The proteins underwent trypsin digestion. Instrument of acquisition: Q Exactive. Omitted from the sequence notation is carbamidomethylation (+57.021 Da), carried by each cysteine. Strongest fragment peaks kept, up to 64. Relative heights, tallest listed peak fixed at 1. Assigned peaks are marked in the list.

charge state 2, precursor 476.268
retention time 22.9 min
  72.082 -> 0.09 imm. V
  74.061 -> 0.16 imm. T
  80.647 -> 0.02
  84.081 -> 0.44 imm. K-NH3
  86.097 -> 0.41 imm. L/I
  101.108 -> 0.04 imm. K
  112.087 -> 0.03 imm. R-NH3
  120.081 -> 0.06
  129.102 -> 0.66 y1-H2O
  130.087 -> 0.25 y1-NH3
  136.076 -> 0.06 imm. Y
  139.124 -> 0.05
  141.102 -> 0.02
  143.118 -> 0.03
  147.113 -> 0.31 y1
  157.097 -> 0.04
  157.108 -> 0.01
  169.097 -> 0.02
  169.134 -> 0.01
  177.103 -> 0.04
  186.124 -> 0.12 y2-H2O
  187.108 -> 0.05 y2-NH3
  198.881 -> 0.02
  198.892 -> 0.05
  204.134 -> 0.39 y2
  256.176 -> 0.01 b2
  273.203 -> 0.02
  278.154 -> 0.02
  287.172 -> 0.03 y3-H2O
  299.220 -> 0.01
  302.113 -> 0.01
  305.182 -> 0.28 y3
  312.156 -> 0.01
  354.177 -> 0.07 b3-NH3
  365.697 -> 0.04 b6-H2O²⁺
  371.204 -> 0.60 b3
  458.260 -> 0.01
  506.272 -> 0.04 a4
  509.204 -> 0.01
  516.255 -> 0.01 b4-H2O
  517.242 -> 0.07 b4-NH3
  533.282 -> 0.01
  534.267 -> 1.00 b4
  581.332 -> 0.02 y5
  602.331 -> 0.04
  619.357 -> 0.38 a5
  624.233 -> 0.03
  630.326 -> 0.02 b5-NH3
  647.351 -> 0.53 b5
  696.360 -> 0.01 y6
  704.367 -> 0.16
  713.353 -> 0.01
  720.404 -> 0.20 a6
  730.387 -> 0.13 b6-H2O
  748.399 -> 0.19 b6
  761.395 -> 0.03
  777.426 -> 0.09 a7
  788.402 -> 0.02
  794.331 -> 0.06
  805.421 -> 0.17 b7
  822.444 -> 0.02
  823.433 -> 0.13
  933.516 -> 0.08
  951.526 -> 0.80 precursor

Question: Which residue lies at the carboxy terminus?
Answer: K = lysine.

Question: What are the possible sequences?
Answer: RVDYITGK
Estimated probability: 0.99

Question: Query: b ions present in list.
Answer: b2, b3, b4, b5, b6 and b7.

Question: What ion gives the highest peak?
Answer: The m/z 534.267 peak is b4, meaning the first 4 residues (RVDY), charge 1+.

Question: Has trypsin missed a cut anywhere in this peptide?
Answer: 1 missed: after R1.